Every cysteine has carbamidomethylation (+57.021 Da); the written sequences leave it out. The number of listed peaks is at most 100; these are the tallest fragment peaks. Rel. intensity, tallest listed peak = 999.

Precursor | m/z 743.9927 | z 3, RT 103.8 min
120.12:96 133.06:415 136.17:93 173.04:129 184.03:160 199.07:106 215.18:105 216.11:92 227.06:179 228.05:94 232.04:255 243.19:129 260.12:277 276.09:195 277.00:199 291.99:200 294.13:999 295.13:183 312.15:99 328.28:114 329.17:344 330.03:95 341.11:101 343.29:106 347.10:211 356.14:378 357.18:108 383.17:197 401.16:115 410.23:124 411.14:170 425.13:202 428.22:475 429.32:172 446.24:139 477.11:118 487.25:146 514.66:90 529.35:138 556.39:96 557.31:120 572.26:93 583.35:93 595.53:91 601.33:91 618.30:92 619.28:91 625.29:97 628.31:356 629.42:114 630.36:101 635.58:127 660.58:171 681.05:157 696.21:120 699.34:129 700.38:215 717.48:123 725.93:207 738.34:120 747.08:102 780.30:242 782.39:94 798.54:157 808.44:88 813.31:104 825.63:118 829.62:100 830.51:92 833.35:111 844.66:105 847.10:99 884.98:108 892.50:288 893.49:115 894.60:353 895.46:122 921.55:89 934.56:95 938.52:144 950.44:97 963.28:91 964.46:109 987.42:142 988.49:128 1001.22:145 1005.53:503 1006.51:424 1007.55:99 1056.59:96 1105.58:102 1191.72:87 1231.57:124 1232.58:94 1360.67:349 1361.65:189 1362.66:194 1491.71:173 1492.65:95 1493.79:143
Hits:
  QMSVPGIFNPHEIPEEMCD - 0.99
Chemical formula: C95H144N24O32S3
Calculated mass: 2228.9541 Da
Explained intensity: 28%
Backbone bonds with an ion: 8 of 18
Organism: Homo sapiens
Neutral mass: 2228.956 Da
Residues the ladder does not order: Q1-M2, G6-N9, P10-I13, P14-E16, C18-D19
Assignments: 294.13 y2, 425.13 y3, 780.30 y6, 628.31 y10^2, 844.66 y14^2, 260.12 b2, 347.10 b3, 446.24 b4, 725.93 b13^2, 276.09 y2-H2O, 329.17 b3-H2O, 428.22 b4-H2O, 894.60 b16-H2O^2, 572.26 a6, 738.34 prec-H2O^3, 120.12 Imm-F, 429.32 b4-H2O iso1

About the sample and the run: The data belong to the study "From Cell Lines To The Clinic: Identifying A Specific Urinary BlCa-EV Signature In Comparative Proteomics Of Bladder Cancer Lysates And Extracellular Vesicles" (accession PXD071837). Source species: Homo sapiens. The peptides come from proteins digested with trypsin. Spectra from Orbitrap Eclipse, fragmentation method HCD. MS2 resolution: low (0.5 m/z tolerance).